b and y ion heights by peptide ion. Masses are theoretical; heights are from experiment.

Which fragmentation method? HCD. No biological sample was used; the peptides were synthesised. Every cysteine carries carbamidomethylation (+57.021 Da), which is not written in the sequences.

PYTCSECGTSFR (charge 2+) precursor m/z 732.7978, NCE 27
175.119 5 y1; 261.123 39 b2; 322.187 2 y2; 362.171 20 b3; 409.219 6 y3; 510.267 3 y4;
522.202 6 b4; 552.216 6 y9^2+; 567.289 12 y5; 602.740 11 y10^2+; 609.234 2 b5; 684.271 10 y11^2+;
727.319 21 y6; 738.276 5 b6; 856.362 15 y7; 898.307 2 b7; 943.394 35 y8; 1056.376 1 b9;
1103.424 42 y9; 1143.408 1 b10; 1204.472 100 y10; 1290.477 1 b11; 1367.536 21 y11

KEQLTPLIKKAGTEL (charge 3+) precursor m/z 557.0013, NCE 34
132.102 65 y1; 250.147 2 b4^2+; 258.145 16 b2; 261.145 6 y2; 300.671 27 b5^2+; 349.198 8 b6^2+;
362.192 2 y3; 373.724 9 y7^2+; 386.203 22 b3; 430.266 14 y8^2+; 486.808 6 y9^2+; 490.251 4 y5;
499.287 41 b4; 526.329 9 b9^2+; 535.334 64 y10^2+; 585.858 21 y11^2+; 590.377 4 b10^2+; 600.335 100 b5;
618.346 54 y6; 625.895 5 b11^2+; 642.400 8 y12^2+; 654.406 4 b12^2+; 704.930 8 b13^2+; 706.430 13 y13^2+;
746.441 84 y7; 769.451 15 b14^2+; 770.951 18 y14^2+; 810.472 45 b7; 859.525 42 y8; 923.556 10 b8;
972.609 10 y9; 1051.651 10 b9; 1069.662 37 y10; 1170.709 9 y11; 1283.793 3 y12

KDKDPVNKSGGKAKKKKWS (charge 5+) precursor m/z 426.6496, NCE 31
106.050 27 y1; 244.129 46 b2; 292.129 11 y2; 372.224 7 b3; 373.233 6 y10^3+; 402.244 16 y11^3+;
402.758 6 y6^2+; 420.224 15 y3; 438.277 8 y7^2+; 444.942 8 y12^3+; 482.956 49 y13^3+; 487.251 13 b4;
515.979 20 y14^3+; 535.285 9 b10^2+; 548.319 100 y4; 548.330 100 y15^3+; 559.346 32 y10^2+; 584.304 10 b5;
602.862 49 y11^2+; 666.909 13 y12^2+; 676.414 14 y5; 723.931 35 y13^2+; 773.465 9 y14^2+; 875.546 6 y7

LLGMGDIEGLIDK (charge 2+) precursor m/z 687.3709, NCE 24
147.113 3 y1; 227.175 41 b2; 262.140 8 y2; 284.197 25 b3; 375.224 6 y3; 415.237 4 b4;
472.259 1 b5; 480.256 1 y9^2+; 488.308 1 y4; 545.329 9 y5; 545.776 4 y10^2+; 574.287 11 y11^2+;
587.286 3 b6; 630.829 18 y12^2+; 674.372 11 y6; 700.370 2 b7; 787.456 9 y7; 829.412 2 b8;
886.434 2 b9; 902.483 8 y8; 959.504 46 y9; 999.518 3 b10; 1090.545 11 y10; 1112.602 2 b11;
1147.566 100 y11; 1227.629 1 b12; 1260.650 5 y12

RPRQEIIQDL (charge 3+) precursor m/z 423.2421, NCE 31
132.102 64 y1; 247.129 22 y2; 334.185 100 b5^2+; 390.727 72 b6^2+; 447.269 46 b7^2+; 511.299 52 b8^2+;
568.812 78 b9^2+

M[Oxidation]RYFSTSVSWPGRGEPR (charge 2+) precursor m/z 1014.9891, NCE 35
175.119 13 y1; 272.172 100 y2; 304.144 6 b2; 401.214 4 y3; 458.236 17 y4; 614.337 4 y5;
708.355 4 y13^2+; 768.411 8 y7; 863.421 5 y15^2+; 879.407 8 b15^2+; 941.471 19 y16^2+; 954.490 9 y8;
1725.834 4 y15

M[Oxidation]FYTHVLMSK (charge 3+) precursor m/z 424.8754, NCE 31
147.113 65 y1; 234.145 86 y2; 295.111 5 b2; 357.702 55 y6^2+; 365.185 70 y3; 408.226 56 y7^2+;
478.269 100 y4; 489.758 35 y8^2+; 559.222 4 b4; 563.292 6 y9^2+; 577.338 56 y5; 714.397 22 y6;
815.444 22 y7

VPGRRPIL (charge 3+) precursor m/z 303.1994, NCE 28
132.102 3 y1; 342.239 1 y3; 356.235 6 y6^2+; 404.761 100 y7^2+; 498.340 1 y4

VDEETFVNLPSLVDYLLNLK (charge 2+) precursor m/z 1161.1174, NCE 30
147.113 5 y1; 215.103 8 b2; 344.145 7 b3; 374.240 21 y3; 487.324 23 y4; 574.235 7 b5;
721.304 25 b6; 763.471 24 y6; 820.372 9 b7; 878.498 19 y7; 1047.499 11 b9; 1274.735 100 y11;
1387.820 8 y12; 1501.862 20 y13

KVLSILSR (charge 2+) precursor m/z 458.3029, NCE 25
175.119 2 y1; 228.171 13 b2; 262.151 3 y2; 341.255 6 b3; 344.721 1 y6^2+; 375.235 7 y3;
394.255 1 y7^2+; 428.287 1 b4; 488.319 7 y4; 541.371 2 b5; 575.351 31 y5; 654.455 1 b6;
688.435 100 y6; 741.487 1 b7; 787.504 50 y7

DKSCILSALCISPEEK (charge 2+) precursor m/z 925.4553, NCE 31
147.113 10 y1; 244.129 24 b2; 276.155 11 y2; 331.161 7 b3; 491.192 12 b4; 502.251 100 y4;
589.283 74 y5; 604.276 11 b5; 702.367 9 y6; 717.360 25 b6; 862.398 33 y7; 875.429 10 b8;
975.482 33 y8; 988.513 9 b9; 1046.519 32 y9; 1133.551 87 y10; 1246.635 58 y11; 1261.628 9 b11;
1359.719 12 y12; 1606.781 25 y14

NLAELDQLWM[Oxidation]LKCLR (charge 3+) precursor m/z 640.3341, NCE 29
175.119 5 y1; 228.134 40 b2; 288.203 2 y2; 299.171 15 b3; 418.728 2 y6^2+; 428.214 5 b4;
448.234 13 y3; 511.767 7 y7^2+; 541.298 1 b5; 568.309 5 y8^2+; 576.329 7 y4; 632.339 13 y9^2+;
656.325 1 b6; 689.413 6 y5; 689.852 23 y10^2+; 746.394 31 y11^2+; 810.915 42 y12^2+; 816.400 1 b13^2+;
836.448 7 y6; 846.434 100 y13^2+; 902.976 2 y14^2+; 1022.527 11 y7; 1135.611 4 y8; 1263.670 1 y9;
1378.697 1 y10; 1491.781 1 y11

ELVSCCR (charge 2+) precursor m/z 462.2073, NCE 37
175.119 13 y1; 243.134 14 b2; 291.610 2 y4^2+; 335.150 12 y2; 495.180 22 y3; 582.212 100 y4;
681.281 48 y5; 794.365 2 y6